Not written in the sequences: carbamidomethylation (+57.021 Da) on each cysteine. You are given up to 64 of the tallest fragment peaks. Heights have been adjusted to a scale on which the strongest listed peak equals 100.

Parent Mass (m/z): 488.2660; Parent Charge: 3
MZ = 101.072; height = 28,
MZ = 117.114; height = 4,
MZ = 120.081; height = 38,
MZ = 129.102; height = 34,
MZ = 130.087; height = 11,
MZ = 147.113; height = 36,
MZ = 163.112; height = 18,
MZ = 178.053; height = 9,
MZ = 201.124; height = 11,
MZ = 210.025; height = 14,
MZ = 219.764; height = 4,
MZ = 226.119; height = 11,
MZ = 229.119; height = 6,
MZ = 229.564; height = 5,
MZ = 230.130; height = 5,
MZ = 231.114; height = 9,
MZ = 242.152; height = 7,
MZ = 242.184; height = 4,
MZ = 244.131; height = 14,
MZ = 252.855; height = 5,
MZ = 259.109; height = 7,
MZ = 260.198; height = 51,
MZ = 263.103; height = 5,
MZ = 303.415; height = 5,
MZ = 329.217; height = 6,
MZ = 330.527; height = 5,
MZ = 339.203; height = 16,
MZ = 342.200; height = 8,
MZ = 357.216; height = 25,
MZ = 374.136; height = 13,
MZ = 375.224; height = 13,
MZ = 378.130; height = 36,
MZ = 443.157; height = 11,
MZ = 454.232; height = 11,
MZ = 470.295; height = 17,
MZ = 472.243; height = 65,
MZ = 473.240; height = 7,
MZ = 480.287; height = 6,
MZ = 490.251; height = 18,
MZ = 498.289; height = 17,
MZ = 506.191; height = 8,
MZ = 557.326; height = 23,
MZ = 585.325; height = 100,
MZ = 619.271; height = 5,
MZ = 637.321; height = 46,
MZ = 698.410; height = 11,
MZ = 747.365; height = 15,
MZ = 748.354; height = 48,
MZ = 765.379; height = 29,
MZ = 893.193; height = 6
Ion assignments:
  147.11 y1 +K
  260.20 y2 +I
  375.22 y3 +D
  490.25 y4 +D
  637.32 y5 +F
  765.38 y6 +Q
  244.13 b2 +DK
  357.22 b3 +I
  472.24 b4 +D
  585.33 b5 +I
  698.41 b6 +I
  129.10 y1-H2O
  130.09 y1-NH3
  747.37 y6-H2O
  748.35 y6-NH3
  226.12 b2-H2O
  339.20 b3-H2O
  454.23 b4-H2O
  329.22 a3
  201.12 int(ID-CO)
  229.12 int(ID)
  242.15 int(IQ)
  263.10 int(FD)
  378.13 int(FDD)
  470.30 int(KIDI)
  506.19 int(QFDD)
  101.07 imm(Q)
  120.08 imm(F)
Interpretation: DKIDIIQFDDIK, firm
PTMs: none; Chemical formula: C66H107N15O22; Monoisotopic mass: 1461.7715 Da; Intensity explained: 79%; Cleavages seen: 10 of 11; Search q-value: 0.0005; Observed mass: 1461.776 Da; Stretches of unproven order: D1-K2

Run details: Proteolytic enzyme: trypsin. Fragmentation by HCD; spectra measured on Q Exactive.